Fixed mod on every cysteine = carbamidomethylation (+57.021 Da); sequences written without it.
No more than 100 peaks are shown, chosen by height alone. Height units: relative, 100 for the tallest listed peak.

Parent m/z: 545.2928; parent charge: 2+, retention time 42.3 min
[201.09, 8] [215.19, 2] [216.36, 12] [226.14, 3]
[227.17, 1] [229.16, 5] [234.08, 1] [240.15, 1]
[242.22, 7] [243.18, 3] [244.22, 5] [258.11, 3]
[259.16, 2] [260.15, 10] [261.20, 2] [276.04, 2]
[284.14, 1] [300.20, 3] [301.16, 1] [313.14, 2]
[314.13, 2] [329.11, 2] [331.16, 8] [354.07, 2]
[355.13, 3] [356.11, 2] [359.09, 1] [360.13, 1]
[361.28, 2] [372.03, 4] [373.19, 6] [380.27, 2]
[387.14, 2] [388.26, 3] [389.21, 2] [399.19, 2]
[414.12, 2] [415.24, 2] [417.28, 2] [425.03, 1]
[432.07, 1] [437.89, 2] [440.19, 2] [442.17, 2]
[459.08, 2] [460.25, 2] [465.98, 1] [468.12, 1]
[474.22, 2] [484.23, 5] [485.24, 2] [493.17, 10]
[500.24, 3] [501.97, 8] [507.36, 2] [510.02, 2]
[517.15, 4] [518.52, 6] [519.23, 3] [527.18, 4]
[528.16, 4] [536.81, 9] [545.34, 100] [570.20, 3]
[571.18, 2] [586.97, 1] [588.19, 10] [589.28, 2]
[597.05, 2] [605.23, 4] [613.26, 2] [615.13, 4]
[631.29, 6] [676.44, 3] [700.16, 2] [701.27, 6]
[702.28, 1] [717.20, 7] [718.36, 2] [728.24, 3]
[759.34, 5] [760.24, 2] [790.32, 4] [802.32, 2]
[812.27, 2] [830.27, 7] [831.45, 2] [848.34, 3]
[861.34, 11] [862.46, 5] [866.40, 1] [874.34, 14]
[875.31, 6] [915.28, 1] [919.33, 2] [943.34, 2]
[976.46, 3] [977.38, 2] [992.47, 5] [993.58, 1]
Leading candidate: SQDKEELLK
Conf.: 99%
Alternatives: none close
PTMs: none; Error: -0.3 ppm; Backbone bonds with an ion: 8 of 8; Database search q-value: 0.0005; From protein: S-ribosylhomocysteine lyase (luxS, O34667); Species: Bacillus subtilis; Order not shown by the fragments: none
Assigned peaks:
260.15	y2
331.16	b3
373.19	y3
380.27	y6²⁺
459.08	b4
493.17	y8-H2O²⁺ or y8-NH3²⁺
501.97	y8²⁺
570.20	b5-H2O
588.19	b5
589.28	b5 isotope
613.26	y5-H2O
631.29	y5
700.16	b6-NH3
717.20	b6
718.36	b6 isotope
759.34	y6
760.24	y6 isotope
812.27	b7-H2O
830.27	b7
831.45	b7 isotope
874.34	y7
875.31	y7 isotope
943.34	b8

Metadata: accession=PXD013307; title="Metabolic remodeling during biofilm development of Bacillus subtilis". Taxon: Bacillus subtilis subsp. subtilis NCIB 3610 = ATCC 6051 = DSM 10. Conditions of this sample: strain: NCIB 3610; material: pellicle biofilm cells; time: 32 h. Cleaved with trypsin. For these spectra the fragmentation method was HCD. Fragment masses are of low resolution, good to about 0.5 m/z.